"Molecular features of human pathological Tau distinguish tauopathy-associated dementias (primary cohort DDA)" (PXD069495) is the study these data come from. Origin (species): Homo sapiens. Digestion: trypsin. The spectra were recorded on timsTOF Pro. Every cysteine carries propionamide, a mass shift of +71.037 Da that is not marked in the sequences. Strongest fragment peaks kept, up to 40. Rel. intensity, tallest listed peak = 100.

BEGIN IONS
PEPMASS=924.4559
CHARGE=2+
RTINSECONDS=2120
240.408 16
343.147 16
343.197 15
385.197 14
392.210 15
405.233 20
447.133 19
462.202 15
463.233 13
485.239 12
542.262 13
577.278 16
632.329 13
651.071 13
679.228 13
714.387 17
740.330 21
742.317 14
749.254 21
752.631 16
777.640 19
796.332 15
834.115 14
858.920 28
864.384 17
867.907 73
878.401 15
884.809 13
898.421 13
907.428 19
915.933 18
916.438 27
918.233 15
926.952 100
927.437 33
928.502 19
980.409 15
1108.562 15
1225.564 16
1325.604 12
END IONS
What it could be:
#1 LPPNTTQEQVYNACAK [medium, 80%]
#2 other [very low, 20%]
Neutral mass: 1846.897 Da
Ion assignments: 867.907: y15++, 916.438: precursor-NH3++ isotope, 740.330: y6, 915.933: precursor-NH3++, 577.278: y5, 1108.562: b10, 463.233: y4, 1325.604: y11